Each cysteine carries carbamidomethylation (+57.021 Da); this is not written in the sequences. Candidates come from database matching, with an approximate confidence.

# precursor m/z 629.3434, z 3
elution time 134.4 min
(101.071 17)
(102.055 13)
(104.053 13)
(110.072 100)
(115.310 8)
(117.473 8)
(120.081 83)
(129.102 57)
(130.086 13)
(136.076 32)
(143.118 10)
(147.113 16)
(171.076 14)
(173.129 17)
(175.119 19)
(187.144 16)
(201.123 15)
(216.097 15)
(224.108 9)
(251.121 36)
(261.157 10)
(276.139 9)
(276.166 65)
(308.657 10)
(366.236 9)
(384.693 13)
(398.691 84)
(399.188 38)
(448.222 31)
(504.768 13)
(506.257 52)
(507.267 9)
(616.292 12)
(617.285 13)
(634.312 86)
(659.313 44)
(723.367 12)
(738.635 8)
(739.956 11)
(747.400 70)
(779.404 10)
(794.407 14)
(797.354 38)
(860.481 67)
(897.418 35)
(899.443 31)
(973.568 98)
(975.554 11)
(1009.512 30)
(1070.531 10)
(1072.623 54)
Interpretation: QSISNFHVLLLQTETR
Confidence in the match: 99%
Monoisotopic mass: 1885.0058 Da; Share of listed intensity explained: 71%; Cleavages seen: 9 of 15; Protein match: Formin-binding protein 4 (FNBP4, Q8N3X1); Location: 549-564; Observed mass: 1885.008 Da; Residues whose order the peaks leave open: Q1-S2, I3-H7, T13-E14
Matched peaks:
175.119 → y1
276.166 → y2
506.257 → y4
634.312 → y5
747.400 → y6
860.481 → y7
973.568 → y8
1072.623 → y9
216.097 → b2
617.285 → y5-NH3
308.657 → y5-H2O++
399.188 → b4-NH3
659.313 → b6-H2O
797.354 → b7-NH3
398.691 → b7-H2O++
448.222 → b8-H2O++
1009.512 → b9-NH3
504.768 → b9-H2O++
101.071 → a1
173.129 → int SI-CO
201.123 → int SI
102.055 → imm(E)
110.072 → imm(H)
120.081 → imm(F)

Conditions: Species of origin: Homo sapiens. Experimental condition: material: peripheral blood mononuclear cells; treatment: inflammatory stimulation plus dexamethasone; extract: nuclear proteins; method: Q Exactive LC-MS/MS. Cleavage enzyme: trypsin. Fragmented using HCD.